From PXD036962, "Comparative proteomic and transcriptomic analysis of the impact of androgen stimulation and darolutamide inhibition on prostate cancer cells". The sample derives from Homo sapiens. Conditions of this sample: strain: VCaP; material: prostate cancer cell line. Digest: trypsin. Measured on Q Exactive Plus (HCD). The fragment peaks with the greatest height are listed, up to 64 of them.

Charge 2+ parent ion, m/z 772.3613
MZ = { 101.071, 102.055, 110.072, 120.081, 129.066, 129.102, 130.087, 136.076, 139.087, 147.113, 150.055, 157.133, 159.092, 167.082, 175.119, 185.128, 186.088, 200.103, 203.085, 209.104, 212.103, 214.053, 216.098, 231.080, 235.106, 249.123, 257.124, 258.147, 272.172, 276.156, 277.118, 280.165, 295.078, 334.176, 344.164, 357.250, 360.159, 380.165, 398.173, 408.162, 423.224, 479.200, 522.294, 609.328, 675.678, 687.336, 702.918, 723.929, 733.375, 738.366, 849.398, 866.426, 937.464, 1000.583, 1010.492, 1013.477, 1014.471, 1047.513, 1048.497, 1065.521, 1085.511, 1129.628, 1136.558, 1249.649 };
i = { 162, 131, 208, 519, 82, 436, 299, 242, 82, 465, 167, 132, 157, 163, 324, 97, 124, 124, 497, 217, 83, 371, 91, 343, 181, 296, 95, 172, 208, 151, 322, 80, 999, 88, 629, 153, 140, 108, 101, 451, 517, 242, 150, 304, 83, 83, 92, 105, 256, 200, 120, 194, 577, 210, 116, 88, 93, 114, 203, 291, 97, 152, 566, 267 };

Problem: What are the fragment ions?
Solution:
- 147.113: y1 +K
- 276.156: y2 +E
- 423.224: y3 +F
- 522.294: y4 +V
- 609.328: y5 +S
- 738.366: y6 +E
- 866.426: y7 +Q
- 937.464: y8 +A
- 1065.521: y9 +Q
- 1136.558: y10 +A
- 1249.649: y11 +L
- 295.078: b2 +M[Oxidation]M[Oxidation]
- 408.162: b3 +L
- 479.200: b4 +A
- 129.102: y1-H2O
- 130.087: y1-NH3
- 258.147: y2-H2O
- 849.398: y7-NH3
- 1047.513: y9-H2O
- 1048.497: y9-NH3
- 231.080: b2-CH4SO
- 344.164: b3-CH4SO
- 380.165: a3
- 157.133: internal-LA-CO
- 185.128: internal-LA
- 200.103: internal-AQ
- 249.123: internal-FE-CO
- 277.118: internal-FE
- 334.176: internal-SVF
- 101.071: immonium Q
- 102.055: immonium E
- 120.081: immonium F

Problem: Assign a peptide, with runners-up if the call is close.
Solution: M[Oxidation]M[Oxidation]LAQAQESVFEK
Confidence: very high
Not ruled out: n/a

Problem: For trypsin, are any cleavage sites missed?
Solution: No.

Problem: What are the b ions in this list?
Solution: b2, b3 and b4.